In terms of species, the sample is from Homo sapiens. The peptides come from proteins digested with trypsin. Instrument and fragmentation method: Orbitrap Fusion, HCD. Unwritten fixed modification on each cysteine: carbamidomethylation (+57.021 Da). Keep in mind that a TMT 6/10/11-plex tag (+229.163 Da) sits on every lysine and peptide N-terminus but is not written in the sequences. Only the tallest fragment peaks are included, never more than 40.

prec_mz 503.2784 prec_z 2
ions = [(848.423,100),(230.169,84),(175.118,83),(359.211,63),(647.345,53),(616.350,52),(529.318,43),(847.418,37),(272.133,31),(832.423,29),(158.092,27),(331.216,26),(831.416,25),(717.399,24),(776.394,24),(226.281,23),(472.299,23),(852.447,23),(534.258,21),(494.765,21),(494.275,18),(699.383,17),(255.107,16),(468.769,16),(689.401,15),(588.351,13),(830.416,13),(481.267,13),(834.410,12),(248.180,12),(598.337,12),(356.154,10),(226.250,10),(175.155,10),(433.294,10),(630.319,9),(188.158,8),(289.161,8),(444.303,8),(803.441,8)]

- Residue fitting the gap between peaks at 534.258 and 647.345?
  Gap 113.087: leucine or isoleucine (L/I), residue mass 113.084.

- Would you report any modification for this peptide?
  No modification to report.

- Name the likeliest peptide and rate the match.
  {"EIGSTNR": 0.99}

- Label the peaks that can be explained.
  y1: 175.118
y2: 289.161
y5: 534.258
y6: 647.345
b1: 359.211
b2: 472.299
b3: 529.318
b4: 616.350
b5: 717.399
y1-NH3: 158.092
y2-NH3: 272.133
y6-NH3: 630.319
b4-H2O: 598.337
b5-H2O: 699.383
a1: 331.216
a2: 444.303
a4: 588.351
a5: 689.401
p-H2O++: 494.275
p-NH3++: 494.765
cleaved tag: 230.169

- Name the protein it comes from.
  tRNA (uracil-5-)-methyltransferase homolog A (TRMT2A, Q8IZ69), residues 201 to 207.

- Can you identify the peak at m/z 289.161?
  m/z 289.161 corresponds to y2, i.e. the last 2 residues (NR), charge 1+.

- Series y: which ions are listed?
  y1, y2, y5 and y6.